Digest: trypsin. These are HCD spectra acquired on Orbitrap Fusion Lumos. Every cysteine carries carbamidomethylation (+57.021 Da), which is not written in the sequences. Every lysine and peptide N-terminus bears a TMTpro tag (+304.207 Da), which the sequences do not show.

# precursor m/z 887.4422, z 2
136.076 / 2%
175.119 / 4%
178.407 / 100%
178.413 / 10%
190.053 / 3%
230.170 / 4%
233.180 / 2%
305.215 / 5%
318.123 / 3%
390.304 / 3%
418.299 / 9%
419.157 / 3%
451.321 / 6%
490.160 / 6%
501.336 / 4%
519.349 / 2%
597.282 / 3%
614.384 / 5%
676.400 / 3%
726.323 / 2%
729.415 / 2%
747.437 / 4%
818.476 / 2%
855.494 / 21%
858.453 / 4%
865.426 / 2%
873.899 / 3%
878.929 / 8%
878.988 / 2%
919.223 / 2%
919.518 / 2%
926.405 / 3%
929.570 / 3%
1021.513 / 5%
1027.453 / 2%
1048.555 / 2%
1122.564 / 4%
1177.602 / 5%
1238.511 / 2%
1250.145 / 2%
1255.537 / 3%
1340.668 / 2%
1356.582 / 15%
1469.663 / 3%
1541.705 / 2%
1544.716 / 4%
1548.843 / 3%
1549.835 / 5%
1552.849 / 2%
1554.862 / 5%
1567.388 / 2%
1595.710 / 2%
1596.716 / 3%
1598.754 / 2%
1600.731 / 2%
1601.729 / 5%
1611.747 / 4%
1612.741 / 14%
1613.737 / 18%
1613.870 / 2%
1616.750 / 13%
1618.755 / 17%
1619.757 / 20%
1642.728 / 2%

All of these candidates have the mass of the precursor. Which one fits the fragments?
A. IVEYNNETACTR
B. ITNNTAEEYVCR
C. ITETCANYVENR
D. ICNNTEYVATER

B fits best.

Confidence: confident
Identified fragments: {"1356.582": "y11", "418.299": "b1", "878.929": "precursor-NH3++", "305.215": "intact tag", "1177.602": "b8", "175.119": "y1", "747.437": "b4", "501.336": "b2-H2O", "1255.537": "y10", "597.282": "y4", "318.123": "y2-NH3", "390.304": "a1", "926.405": "y7", "726.323": "y5", "1027.453": "y8", "729.415": "b4-H2O", "136.076": "imm. Y", "1340.668": "b9", "919.518": "b6", "1238.511": "y10-NH3", "1048.555": "b7", "519.349": "b2"}